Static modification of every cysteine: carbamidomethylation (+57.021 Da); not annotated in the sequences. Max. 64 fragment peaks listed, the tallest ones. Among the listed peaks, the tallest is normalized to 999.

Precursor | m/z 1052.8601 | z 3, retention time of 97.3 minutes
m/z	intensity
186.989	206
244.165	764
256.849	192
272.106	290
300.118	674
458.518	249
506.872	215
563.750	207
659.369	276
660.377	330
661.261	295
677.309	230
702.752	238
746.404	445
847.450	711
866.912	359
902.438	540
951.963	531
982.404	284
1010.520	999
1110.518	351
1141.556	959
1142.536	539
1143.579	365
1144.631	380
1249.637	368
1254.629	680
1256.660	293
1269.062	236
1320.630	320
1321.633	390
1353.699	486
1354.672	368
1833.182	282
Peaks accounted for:
y2: 244.165
b3-H2O: 272.106
int PSD: 300.118
y7: 659.369
int PHSKPL: 660.377
b6: 661.261
y8: 746.404
y9: 847.450
b16²⁺: 866.912
b17²⁺: 902.438
b18²⁺: 951.963
b9: 982.404
y10: 1010.520
y11: 1141.556
y12: 1254.629
b12: 1320.630
b25²⁺: 1321.633
y13: 1353.699
Candidate sequences:
1) ASMENQPHSKPLPSDIAVIMYTSGSTGLPK: 90%
Modified residues: none
Theoretical neutral mass: 3155.5631 Da
Protein match: Fatty acid CoA ligase Acsl3 (ACSL3, O95573)
Taxon: Homo sapiens
Precursor neutral mass: 3155.558 Da
Residues whose order the peaks leave open: A1-Q6, P7-S9, K10-L12, P13-I16, G24-S25, T26-L28, P29-K30

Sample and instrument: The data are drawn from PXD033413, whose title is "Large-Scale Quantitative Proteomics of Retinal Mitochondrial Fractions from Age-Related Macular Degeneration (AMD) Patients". Organism(s): Homo sapiens. Sample details: material: retinal pigment epithelium, organelle-enriched fraction; clinical group: no AMD (Minnesota Grading System stage 1). Digestion protease: trypsin. Which instrument? Orbitrap Fusion Lumos.